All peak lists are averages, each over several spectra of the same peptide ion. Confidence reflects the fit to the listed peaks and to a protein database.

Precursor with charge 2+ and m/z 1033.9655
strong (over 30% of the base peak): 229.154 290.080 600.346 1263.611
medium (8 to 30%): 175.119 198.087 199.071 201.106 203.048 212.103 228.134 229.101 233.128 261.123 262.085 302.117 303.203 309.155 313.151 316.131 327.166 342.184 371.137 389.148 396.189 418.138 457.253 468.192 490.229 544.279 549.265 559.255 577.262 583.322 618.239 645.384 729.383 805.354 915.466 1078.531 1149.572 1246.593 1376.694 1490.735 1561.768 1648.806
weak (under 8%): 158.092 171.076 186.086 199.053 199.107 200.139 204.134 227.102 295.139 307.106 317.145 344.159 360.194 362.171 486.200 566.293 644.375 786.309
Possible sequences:
* C(+57.02)EQSAN(+0.98)INAYWEPNTLR (prob. 0.95)
* C(+57.02)EQ(+0.98)SANINAYWEPNTLR (prob. 0.05)
Mods: carbamidomethylation on C1 and deamidation on N6
Elemental formula: C88H131N25O31S
Cleavages seen: 10 of 16
Protein match: UPF0482 protein YnfB (ynfB, P76170)
Location: 85-101
Residues whose order the peaks leave open: C1-E2, S4-N6, P13-L16
Marked peaks, assuming the first:
  158.092 y1-17
  175.119 y1
  262.085 a2
  290.080 b2
  295.139 internal PNT-18
  313.151 internal PNT
  418.138 b3
  583.322 y5-17
  600.346 y5
  729.383 y6
  786.309 b7-18
  915.466 y7
  1078.531 y8
  1149.572 y9
  1246.593 y10-17
  1263.611 y10
  1376.694 y11

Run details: This one is from Escherichia coli. Fragmentation | HCD.